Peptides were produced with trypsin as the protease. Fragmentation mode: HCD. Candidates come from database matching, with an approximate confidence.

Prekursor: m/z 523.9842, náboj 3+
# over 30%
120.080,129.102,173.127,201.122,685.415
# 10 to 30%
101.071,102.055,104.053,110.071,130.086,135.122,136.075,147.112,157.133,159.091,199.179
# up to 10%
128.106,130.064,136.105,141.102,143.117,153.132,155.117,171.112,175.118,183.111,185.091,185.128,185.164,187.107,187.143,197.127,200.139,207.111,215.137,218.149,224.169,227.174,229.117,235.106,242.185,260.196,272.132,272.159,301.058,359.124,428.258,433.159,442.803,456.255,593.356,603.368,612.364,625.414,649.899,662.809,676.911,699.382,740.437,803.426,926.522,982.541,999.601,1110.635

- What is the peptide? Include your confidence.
  #1 TVALWDLRNLKLK | 99%

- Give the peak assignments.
  147.112 = y_1+; 260.196 = y_2+; 442.803 = y_7++; 593.356 = y_9++; 649.899 = y_10++; 685.415 = y_11++; 201.122 = b_2+; 272.159 = b_3+; 129.102 = y_1-H2O+; 130.086 = y_1-NH3+; 242.185 = y_2-H2O+; 183.111 = b_2-H2O+; 173.127 = a_2+; 143.117 = internal-VA-CO; 157.133 = internal-AL-CO; 171.112 = internal-VA; 185.128 = internal-AL; 229.117 = internal-DL; 159.091 = Imm-W

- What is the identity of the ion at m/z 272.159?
  The signal at m/z 272.159 corresponds to b_3+, namely the first 3 residues (TVA), charge 1+.

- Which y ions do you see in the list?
  y1, y2, y7, y9, y10 and y11.